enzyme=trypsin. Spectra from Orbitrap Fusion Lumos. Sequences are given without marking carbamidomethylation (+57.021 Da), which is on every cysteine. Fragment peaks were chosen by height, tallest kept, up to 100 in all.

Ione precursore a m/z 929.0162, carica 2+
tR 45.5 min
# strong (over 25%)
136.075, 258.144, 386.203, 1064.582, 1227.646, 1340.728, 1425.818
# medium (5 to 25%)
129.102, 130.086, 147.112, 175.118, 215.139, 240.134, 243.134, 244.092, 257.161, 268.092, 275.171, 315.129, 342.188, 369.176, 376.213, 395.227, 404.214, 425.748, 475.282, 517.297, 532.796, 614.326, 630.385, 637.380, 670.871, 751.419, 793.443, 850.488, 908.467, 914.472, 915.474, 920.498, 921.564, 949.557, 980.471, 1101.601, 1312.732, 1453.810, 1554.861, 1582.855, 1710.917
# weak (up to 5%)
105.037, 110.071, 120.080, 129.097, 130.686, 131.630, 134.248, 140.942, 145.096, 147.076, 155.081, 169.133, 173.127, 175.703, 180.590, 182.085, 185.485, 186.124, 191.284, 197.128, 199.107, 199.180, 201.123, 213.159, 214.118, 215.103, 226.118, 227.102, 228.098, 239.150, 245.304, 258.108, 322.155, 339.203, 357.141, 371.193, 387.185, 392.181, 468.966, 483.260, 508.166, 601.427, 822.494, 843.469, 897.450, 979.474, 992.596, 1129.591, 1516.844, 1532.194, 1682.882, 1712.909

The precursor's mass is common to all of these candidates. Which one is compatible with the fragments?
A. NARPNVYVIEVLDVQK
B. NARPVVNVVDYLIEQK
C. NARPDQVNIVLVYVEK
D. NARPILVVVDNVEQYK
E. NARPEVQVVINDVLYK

The answer is B. Matched b and y ions by option: 6 for A, 23 for B, 3 for C, 3 for D and 3 for E.

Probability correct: 99%
Ion assignments:
129.102	y1-H2O
130.086	y1-NH3
136.075	immonium Y
147.112	y1
169.133	PV-CO internal
186.124	VN-CO internal
197.128	PV internal
214.118	VN internal
215.103	VD internal
215.139	IE-CO internal
243.134	IE internal
257.161	y2-H2O
258.108	EQ internal
258.144	y2-NH3
275.171	y2
342.188	b3
371.193	IEQ internal
386.203	y3-H2O
387.185	y3-NH3
392.181	DYL internal
404.214	y3
425.748	b8++
475.282	b9++
517.297	y4
532.796	b10++
614.326	b11++
630.385	y5
637.380	b6
670.871	b12++
751.419	b7
793.443	y6
822.494	a8
850.488	b8
908.467	y7
920.498	precursor-NH3++
921.564	a9
949.557	b9
1064.582	b10
1227.646	b11
1312.732	a12
1340.728	b12
1425.818	a13
1453.810	b13
1554.861	a14
1582.855	b14
1710.917	b15